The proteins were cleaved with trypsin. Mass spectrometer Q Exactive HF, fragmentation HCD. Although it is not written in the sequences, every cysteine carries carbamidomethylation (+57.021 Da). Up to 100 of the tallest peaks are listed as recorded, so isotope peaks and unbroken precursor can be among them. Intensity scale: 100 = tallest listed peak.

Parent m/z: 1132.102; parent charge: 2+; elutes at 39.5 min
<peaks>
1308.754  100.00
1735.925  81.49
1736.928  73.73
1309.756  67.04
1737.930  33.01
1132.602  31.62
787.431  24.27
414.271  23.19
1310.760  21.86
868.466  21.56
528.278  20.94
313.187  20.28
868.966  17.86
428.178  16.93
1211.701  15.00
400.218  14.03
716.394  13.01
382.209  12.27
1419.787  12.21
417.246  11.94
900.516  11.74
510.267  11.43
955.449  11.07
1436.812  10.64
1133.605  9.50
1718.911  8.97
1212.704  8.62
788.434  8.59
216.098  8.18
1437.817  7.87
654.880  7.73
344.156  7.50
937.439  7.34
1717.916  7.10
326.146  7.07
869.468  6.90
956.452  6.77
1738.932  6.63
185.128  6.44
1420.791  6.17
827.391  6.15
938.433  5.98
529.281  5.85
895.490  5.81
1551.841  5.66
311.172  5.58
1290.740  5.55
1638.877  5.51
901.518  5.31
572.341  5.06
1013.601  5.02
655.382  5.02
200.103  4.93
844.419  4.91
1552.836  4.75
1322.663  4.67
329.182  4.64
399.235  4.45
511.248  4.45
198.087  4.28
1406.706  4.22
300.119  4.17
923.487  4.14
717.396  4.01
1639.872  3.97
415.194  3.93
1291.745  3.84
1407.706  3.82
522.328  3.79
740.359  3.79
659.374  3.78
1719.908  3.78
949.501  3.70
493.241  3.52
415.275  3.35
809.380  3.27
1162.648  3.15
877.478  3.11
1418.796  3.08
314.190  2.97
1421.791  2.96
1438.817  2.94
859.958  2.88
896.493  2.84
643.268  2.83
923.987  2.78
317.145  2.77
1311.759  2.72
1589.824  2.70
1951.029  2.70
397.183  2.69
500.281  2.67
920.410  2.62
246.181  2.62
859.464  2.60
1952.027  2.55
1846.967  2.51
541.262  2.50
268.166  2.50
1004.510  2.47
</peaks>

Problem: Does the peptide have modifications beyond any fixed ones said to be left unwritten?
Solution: None to report.

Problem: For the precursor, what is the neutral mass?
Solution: From (m/z − 1.00728) × 2 we get 2262.189 Da.

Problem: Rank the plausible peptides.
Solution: LAQSQPSDQPPTLIAGSGTPAVK - secure, 99%

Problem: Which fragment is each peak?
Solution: b2 = 185.128, QS-H2O internal = 198.087, AQ internal = 200.103, QS internal = 216.098, y2 = 246.181, PAV internal = 268.166, PSD internal = 300.119, b3 = 313.187, b3+i = 314.190, QSQ-H2O internal = 326.146, IAGS internal = 329.182, QSQ internal = 344.156, b4-H2O = 382.209, b4 = 400.218, y4 = 414.271, AQSQ internal = 415.194, y4+i = 415.275, QPSD internal = 428.178, a5 = 500.281, b5-H2O = 510.267, b5-NH3 = 511.248, PPTLI internal = 522.328, b5 = 528.278, b5+i = 529.281, y6 = 572.341, y14²⁺ = 654.880, y14²⁺+i = 655.382, y7 = 659.374, y8 = 716.394, y8+i = 717.396, y9 = 787.431, y9+i = 788.434, b8-H2O = 809.380, b8 = 827.391, y18-H2O²⁺ = 859.464, y18-H2O²⁺+i = 859.958, y18²⁺ = 868.466, y18²⁺+i = 868.966, y18²⁺+2i = 869.468, y10 = 900.516, y10+i = 901.518, y19-H2O²⁺ = 923.487, y19-H2O²⁺+i = 923.987, b9-H2O = 937.439, b9 = 955.449, b9+i = 956.452, y11 = 1013.601, y13 = 1211.701, y13+i = 1212.704, y14-H2O = 1290.740, y14-H2O+i = 1291.745, y14 = 1308.754, y14+i = 1309.756, y14+2i = 1310.760, y14+3i = 1311.759, y15-H2O = 1418.796, y15-NH3 = 1419.787, y15-NH3+i = 1420.791, y15-NH3+2i = 1421.791, y15 = 1436.812, y15+i = 1437.817, y15+2i = 1438.817, y16 = 1551.841, y16+i = 1552.836, y17 = 1638.877, y17+i = 1639.872, y18-H2O = 1717.916, y18-NH3 = 1718.911, y18-NH3+i = 1719.908, y18 = 1735.925, y18+i = 1736.928, y18+2i = 1737.930, y18+3i = 1738.932, y19-NH3 = 1846.967, y20 = 1951.029, y20+i = 1952.027

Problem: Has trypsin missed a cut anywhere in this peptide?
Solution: No site was missed.

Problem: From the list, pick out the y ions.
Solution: y2, y4, y6, y7, y8, y9, y10, y11, y13, y14, y15, y16, y17, y18 and y20.

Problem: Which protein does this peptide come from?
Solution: DNA ligase (lig, P73196), residues 34 to 56.

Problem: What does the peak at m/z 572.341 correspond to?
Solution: m/z 572.341 = y6; the last 6 residues (GTPAVK), charge 1+.